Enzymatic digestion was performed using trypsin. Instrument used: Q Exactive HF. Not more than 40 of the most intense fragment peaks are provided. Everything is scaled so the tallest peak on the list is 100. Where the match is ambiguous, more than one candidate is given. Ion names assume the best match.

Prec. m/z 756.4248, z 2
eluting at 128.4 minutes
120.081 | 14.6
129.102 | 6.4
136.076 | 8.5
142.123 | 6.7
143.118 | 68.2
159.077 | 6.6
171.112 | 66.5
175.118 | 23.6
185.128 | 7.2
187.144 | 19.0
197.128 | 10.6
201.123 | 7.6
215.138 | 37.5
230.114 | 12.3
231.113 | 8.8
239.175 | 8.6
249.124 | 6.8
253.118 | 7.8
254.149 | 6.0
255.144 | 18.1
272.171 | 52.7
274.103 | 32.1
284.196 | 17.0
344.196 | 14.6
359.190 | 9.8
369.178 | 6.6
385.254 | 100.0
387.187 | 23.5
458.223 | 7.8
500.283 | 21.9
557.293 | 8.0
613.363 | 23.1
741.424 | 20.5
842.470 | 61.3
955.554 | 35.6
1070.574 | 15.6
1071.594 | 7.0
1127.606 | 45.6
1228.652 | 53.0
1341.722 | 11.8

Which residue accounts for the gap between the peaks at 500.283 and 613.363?
Delta = 113.080; match: leucine or isoleucine (L/I) (residue mass 113.084).

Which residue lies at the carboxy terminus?
Arginine (R).

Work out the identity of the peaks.
175.12 = y1 | 272.17 = y2 | 385.25 = y3 | 500.28 = y4 | 613.36 = y5 | 741.42 = y6 | 842.47 = y7 | 955.55 = y8 | 1070.57 = y9 | 1228.65 = y11 | 1341.72 = y12 | 171.11 = b2 | 284.20 = b3 | 557.29 = b6 | 255.14 = y2-NH3 | 143.12 = a2 | 159.08 = internal-TG | 187.14 = internal-IT-CO | 197.13 = internal-IT-H2O | 215.14 = internal-IT | 230.11 = internal-TQ | 274.10 = internal-TGD | 387.19 = internal-ITGD | 458.22 = internal-DITQ

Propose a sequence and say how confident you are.
AVITGDITQIDLPR (prob. 99%)

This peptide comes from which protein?
PhoH-like protein (PMI0446, B4EV27, Proteus mirabilis), residues 271 to 284.